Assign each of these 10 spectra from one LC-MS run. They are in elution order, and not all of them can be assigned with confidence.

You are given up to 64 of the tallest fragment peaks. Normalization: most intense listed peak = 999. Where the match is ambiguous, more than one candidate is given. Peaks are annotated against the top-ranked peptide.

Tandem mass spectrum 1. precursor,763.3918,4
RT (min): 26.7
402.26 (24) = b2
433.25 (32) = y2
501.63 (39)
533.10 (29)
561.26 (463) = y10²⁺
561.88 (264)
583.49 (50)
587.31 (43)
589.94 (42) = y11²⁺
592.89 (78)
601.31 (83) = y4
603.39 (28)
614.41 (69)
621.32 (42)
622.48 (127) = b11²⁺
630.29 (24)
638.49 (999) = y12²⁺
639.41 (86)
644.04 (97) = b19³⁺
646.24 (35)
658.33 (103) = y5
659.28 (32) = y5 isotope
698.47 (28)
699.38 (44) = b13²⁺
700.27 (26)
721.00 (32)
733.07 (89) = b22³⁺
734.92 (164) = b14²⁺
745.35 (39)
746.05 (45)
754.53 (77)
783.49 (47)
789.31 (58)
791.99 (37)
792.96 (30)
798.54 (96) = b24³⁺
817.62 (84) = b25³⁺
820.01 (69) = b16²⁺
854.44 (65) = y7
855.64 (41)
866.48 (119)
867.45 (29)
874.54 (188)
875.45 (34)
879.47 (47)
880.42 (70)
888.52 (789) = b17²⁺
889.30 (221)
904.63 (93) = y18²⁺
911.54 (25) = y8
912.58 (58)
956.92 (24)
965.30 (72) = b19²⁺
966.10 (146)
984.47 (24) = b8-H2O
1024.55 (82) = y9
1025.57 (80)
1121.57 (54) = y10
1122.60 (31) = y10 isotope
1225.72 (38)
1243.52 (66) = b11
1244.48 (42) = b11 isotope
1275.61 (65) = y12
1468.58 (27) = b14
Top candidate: [+229.1629]-GDRGENGSP[+15.9949]GAPGAP[+15.9949]GHPGPP[+15.9949]GPVGPAGK[+229.1629] (35%); else [+229.1629]-GDRGENGSP[+15.9949]GAPGAPGHP[+15.9949]GPP[+15.9949]GPVGPAGK[+229.1629] (25%); else [+229.1629]-GDRGENGSPGAP[+15.9949]GAP[+15.9949]GHPGPP[+15.9949]GPVGPAGK[+229.1629] (5%); else [+229.1629]-GDRGENGSPGAP[+15.9949]GAPGHP[+15.9949]GPP[+15.9949]GPVGPAGK[+229.1629] (5%)

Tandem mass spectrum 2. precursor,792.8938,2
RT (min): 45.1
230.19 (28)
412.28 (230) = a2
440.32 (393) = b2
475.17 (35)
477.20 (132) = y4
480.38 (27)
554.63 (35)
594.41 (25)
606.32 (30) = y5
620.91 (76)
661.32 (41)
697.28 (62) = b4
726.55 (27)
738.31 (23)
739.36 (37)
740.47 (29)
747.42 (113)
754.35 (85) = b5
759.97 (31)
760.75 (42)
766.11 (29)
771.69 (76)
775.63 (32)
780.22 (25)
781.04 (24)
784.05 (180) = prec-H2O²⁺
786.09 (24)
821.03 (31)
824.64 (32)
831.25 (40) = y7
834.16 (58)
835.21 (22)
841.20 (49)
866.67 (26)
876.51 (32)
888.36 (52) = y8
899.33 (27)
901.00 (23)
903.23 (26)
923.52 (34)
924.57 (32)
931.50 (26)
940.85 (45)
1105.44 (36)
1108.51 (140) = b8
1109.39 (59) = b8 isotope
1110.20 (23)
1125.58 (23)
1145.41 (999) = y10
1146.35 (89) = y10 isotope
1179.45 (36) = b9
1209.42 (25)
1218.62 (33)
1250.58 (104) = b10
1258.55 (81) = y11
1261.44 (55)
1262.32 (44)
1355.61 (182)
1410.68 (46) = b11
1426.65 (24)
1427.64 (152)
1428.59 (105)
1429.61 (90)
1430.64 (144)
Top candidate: [+229.1629]-PLPC[+57.0215]GPQEAAC[+57.0215]R (99%)

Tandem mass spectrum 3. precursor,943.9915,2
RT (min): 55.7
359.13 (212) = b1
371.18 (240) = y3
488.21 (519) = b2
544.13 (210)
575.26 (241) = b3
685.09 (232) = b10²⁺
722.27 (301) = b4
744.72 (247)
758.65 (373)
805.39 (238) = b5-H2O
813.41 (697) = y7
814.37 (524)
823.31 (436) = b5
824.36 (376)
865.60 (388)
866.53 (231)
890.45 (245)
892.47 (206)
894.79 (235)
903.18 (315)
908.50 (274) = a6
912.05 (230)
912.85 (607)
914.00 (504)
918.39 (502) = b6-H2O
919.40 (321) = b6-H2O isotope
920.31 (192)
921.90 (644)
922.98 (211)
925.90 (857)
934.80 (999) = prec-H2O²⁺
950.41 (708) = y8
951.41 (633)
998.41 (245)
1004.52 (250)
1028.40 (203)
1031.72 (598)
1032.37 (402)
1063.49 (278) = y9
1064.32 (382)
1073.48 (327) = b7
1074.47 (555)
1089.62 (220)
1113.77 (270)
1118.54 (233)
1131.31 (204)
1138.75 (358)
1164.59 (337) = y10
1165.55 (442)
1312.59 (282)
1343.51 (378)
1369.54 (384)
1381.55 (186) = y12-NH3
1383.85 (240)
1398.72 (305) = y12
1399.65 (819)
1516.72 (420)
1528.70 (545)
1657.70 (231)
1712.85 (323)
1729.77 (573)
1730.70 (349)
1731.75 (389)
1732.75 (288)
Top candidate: [+229.1629]-EESFTIHGTHFPVR via the M+1 peak (99%)

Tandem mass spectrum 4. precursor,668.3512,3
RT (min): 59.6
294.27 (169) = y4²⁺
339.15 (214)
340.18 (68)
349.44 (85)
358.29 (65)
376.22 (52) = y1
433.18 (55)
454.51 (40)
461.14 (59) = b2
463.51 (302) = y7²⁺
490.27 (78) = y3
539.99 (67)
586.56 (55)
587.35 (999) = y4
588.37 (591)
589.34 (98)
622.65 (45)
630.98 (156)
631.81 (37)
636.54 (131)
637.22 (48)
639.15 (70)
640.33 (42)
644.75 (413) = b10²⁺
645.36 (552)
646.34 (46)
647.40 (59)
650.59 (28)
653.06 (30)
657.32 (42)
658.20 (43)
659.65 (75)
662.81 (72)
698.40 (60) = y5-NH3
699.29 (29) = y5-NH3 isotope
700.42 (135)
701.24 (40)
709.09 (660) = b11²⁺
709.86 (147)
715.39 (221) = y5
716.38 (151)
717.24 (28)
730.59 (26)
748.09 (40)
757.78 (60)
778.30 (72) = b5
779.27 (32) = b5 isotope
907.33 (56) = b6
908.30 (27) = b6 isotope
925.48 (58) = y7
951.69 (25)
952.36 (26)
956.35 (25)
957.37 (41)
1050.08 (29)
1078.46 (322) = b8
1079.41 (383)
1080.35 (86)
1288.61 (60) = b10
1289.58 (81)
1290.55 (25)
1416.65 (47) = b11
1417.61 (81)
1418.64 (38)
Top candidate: [+229.1629]-C[+57.0215]APGYEGNPIQPGGK[+229.1629] (99%)

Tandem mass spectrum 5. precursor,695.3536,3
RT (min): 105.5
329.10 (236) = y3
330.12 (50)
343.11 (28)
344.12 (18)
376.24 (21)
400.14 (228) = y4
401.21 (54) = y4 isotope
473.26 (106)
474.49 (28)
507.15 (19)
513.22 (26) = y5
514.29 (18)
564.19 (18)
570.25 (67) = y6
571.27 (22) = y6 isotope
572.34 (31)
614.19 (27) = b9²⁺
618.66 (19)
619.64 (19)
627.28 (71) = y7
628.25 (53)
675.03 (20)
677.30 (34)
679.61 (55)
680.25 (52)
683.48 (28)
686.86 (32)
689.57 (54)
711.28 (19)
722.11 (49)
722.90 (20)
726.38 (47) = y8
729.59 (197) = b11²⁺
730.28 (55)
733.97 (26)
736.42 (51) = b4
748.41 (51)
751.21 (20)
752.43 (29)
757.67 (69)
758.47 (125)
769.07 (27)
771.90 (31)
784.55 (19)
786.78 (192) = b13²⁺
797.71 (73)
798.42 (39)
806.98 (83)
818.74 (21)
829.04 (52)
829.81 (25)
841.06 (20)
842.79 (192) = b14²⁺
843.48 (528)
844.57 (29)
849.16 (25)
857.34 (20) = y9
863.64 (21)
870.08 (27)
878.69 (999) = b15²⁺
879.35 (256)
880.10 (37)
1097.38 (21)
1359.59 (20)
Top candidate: [+229.1629]-R[+0.9840]SYVSSGEMMVGGLAPGR (85%)

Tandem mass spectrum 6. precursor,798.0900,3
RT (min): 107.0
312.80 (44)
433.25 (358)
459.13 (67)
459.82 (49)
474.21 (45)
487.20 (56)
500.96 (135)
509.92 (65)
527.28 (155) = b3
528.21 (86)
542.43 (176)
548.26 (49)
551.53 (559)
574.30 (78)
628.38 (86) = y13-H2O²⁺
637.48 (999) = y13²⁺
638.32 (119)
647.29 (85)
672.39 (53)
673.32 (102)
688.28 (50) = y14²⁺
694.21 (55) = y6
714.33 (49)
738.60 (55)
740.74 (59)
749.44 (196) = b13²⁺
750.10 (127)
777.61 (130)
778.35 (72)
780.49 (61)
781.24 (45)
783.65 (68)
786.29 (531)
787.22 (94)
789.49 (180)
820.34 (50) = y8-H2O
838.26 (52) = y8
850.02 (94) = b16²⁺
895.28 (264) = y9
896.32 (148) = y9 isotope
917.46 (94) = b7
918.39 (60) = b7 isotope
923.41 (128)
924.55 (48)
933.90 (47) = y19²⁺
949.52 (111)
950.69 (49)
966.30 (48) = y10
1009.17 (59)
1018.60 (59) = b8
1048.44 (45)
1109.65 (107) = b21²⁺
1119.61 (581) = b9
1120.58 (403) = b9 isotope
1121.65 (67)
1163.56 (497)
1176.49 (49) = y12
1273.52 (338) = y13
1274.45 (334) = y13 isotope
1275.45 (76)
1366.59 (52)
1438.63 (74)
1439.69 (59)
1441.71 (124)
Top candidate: [+229.1629]-LP[+15.9949]APPPVTTPPLAGGSSTEDSR (30%)

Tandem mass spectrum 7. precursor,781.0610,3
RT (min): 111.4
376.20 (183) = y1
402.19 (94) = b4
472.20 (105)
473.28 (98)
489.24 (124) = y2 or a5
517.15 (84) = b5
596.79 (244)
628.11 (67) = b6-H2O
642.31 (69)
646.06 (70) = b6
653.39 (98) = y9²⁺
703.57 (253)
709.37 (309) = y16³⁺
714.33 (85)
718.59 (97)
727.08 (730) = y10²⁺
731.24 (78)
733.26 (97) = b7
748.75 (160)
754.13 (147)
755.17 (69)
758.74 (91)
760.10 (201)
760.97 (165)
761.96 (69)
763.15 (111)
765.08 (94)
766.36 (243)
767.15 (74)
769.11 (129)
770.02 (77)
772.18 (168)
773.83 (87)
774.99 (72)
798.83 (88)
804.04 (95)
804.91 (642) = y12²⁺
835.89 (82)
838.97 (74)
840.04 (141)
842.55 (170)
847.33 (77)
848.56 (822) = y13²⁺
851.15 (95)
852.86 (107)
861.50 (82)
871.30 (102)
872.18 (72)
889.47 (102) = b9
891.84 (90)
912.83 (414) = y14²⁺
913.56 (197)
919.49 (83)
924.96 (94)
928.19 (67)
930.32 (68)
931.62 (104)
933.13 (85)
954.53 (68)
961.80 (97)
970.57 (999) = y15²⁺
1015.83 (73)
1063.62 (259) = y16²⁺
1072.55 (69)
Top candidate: SGAWDESGVFIYTTSNHIK[+229.1629] (99%)

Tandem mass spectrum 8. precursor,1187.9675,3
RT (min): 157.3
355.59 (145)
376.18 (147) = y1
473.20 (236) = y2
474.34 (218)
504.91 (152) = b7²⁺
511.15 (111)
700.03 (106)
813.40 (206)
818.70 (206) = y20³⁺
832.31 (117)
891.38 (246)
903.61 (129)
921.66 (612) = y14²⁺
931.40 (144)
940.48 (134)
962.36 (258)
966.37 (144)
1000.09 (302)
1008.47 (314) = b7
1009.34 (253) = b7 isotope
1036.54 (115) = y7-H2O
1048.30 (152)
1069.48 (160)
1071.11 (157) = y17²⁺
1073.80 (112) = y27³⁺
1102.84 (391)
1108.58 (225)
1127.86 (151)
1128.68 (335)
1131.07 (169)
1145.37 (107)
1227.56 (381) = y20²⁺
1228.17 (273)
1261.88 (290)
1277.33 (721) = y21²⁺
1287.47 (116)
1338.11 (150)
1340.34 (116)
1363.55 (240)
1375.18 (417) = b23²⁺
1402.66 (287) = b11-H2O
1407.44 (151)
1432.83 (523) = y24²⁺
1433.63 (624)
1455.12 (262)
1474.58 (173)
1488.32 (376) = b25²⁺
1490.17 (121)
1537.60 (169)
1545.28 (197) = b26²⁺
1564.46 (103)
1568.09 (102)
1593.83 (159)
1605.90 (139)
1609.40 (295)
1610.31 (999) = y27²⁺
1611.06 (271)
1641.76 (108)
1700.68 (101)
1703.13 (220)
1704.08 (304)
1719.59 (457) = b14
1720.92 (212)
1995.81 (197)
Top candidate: [+229.1629]-LPEQPVDVPSEIADSSMTRPQELPELPK[+229.1629] via the M+1 peak (45%); else [+229.1629]-LPEQ[+0.9840]PVDVPSEIADSSMTRPQELPELPK[+229.1629] (45%)

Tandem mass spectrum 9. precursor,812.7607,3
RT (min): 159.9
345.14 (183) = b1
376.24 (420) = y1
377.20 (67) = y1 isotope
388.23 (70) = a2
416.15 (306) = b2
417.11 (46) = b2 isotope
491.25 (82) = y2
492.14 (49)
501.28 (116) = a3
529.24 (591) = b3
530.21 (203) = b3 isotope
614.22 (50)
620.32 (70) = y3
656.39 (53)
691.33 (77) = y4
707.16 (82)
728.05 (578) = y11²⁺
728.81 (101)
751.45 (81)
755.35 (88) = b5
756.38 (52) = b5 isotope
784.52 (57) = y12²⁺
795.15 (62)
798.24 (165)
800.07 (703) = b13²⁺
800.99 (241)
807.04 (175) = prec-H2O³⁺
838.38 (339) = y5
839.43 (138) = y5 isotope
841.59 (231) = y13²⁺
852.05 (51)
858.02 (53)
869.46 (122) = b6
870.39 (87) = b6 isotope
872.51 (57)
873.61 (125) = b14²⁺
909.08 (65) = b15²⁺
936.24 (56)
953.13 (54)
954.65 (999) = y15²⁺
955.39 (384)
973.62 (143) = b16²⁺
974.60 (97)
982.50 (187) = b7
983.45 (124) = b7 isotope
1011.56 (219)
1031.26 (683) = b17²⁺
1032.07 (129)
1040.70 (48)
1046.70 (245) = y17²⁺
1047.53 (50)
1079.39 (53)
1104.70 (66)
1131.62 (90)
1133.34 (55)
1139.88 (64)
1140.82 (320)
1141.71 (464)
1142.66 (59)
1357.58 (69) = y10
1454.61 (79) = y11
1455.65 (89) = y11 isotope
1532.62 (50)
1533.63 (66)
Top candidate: [+229.1629]-DAIPENLPPLTADFAEDK[+229.1629], carrying a sodium ion in place of a proton (+21.982 Da) at an undetermined site (90%)

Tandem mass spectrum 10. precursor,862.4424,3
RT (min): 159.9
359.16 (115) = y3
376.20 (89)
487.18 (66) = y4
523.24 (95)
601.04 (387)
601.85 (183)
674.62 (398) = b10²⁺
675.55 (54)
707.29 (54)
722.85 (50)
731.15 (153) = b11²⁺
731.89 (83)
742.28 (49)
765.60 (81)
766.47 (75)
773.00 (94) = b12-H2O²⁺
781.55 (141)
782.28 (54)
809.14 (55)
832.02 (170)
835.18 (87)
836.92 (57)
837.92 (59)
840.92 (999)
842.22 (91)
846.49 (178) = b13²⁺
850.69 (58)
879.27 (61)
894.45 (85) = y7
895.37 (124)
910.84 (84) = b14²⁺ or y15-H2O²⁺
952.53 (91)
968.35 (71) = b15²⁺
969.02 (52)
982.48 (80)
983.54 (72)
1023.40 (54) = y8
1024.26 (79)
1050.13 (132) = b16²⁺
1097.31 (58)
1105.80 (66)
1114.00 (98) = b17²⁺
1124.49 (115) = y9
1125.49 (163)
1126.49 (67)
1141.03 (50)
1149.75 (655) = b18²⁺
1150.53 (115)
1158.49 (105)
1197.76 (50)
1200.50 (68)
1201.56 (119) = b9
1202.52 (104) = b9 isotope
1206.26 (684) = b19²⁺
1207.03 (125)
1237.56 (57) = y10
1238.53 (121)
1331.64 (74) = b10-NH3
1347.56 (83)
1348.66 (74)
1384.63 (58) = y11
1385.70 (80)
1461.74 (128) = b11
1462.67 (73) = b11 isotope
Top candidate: [+229.1629]-SVN[+0.9840]ESLNNLFITEEDYQALR (35%); else [+229.1629]-SVNESLN[+0.9840]NLFITEEDYQALR (30%); else [+229.1629]-SVNESLNN[+0.9840]LFITEEDYQALR (20%)

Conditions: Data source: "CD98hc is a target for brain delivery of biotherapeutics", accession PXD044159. The sample was obtained from Homo sapiens. The peptides result from digestion with trypsin. Precursors were fragmented using CID; instrument: Orbitrap Fusion. Fragment masses are of low resolution, good to about 0.5 m/z.